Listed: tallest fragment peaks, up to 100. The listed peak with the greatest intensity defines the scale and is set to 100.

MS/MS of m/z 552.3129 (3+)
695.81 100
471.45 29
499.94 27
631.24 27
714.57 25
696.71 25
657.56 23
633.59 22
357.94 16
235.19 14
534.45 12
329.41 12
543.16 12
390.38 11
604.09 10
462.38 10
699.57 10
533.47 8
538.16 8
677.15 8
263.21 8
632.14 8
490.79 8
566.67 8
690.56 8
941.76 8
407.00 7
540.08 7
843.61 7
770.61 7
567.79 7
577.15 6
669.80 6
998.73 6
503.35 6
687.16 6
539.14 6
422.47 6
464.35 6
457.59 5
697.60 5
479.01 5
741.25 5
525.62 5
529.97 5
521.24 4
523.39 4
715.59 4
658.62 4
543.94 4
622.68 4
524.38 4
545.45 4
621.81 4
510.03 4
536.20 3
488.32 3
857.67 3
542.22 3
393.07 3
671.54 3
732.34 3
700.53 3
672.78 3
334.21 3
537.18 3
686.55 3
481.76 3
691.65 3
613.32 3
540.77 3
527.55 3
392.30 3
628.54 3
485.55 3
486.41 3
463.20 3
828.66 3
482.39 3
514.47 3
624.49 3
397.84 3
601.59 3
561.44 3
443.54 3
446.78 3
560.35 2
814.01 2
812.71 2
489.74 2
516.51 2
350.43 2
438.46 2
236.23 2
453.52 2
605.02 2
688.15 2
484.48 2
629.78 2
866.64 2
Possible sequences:
#1 SRGTLLALEGPGLSQR (near certain)
Modifications: none
Molecular formula: C70H123N23O23
Mass error: +0.4 ppm
Explained intensity: 32%
Backbone bonds with an ion: 8 of 15
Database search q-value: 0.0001
Protein match: Thrombospondin-2 (THBS2, P35442)
Taxon: Homo sapiens
Marked peaks: 329.41 y6^2, 357.94 y7^2, 390.38 y3, 462.38 b9-H2O^2, 471.45 b9^2, 499.94 b10^2, 503.35 y4, 628.54 b6, 633.59 b13^2, 657.56 y6, 658.62 y6 isotope, 677.15 b14^2, 699.57 b7, 700.53 b7 isotope, 714.57 y7, 715.59 y7 isotope, 812.71 b8, 843.61 y8, 941.76 b9, 998.73 b10

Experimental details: This one is from Homo sapiens. The study compares the proteome of ruptured (ulcerated) regions of human carotid atherosclerotic plaques with stable plaque tissue from the same specimens, using the PROTOMAP approach. Experimental condition: material: carotid atherosclerotic plaque tissue; clinical group: carotid atherosclerosis; method: SDS-PAGE in-gel tryptic digest, label-free LC-MS/MS; fraction: gel band 2. For digestion, trypsin was used. MS/MS fragmentation: CID. MS2 resolution: low (0.5 m/z tolerance).